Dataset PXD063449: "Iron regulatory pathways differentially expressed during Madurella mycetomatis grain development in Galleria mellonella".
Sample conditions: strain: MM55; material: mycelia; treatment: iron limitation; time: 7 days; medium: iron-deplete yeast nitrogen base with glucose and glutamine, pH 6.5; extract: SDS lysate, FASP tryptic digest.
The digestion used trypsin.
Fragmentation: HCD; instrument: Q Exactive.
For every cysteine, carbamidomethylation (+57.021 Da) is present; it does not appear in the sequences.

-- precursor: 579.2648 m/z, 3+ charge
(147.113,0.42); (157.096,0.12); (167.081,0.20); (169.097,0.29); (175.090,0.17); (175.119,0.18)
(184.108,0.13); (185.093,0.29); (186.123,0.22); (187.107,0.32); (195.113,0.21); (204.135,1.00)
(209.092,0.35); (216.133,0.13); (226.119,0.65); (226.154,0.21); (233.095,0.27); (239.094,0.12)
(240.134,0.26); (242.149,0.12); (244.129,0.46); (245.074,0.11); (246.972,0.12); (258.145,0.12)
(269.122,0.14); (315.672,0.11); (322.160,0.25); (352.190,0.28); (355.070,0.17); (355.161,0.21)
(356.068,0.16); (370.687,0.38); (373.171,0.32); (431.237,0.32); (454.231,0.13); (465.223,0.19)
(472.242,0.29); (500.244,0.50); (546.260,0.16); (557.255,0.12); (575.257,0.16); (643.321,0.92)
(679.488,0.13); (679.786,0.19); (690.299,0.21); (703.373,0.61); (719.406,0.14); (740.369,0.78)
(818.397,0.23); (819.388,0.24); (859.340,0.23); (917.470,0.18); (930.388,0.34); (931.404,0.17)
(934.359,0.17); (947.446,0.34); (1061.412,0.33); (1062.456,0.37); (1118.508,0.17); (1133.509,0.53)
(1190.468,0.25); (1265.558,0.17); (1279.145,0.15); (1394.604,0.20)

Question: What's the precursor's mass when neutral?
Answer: 1734.773 Da. Working: subtract the proton mass 1.00728 from the m/z, then multiply by 3.

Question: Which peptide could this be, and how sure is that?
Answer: {"VDKEMADEDERVDGK": "secure, 99%"}

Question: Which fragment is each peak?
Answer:
y1: 147.113
y2-18: 186.123
a2: 187.107
y2: 204.135
y6^2: 352.190
int. DKE-18: 355.161
int. DKE: 373.171
b4-18: 454.231
y8-18^2: 465.223
b4: 472.242
int. DERV: 500.244
y6: 703.373
y7: 818.397
y8: 947.446
y9: 1062.456
y10: 1133.509

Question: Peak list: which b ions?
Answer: b4.

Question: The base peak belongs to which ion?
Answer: m/z 204.135 is labelled y2, which refers to the last 2 residues (GK), charge 1+.

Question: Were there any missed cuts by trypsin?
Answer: Cleavage was missed after K3 and R11, for a total of 2.

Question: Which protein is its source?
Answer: Glucosidase 2 subunit beta (MMYC01_201888, A0A175WAP3), residues 474 to 488.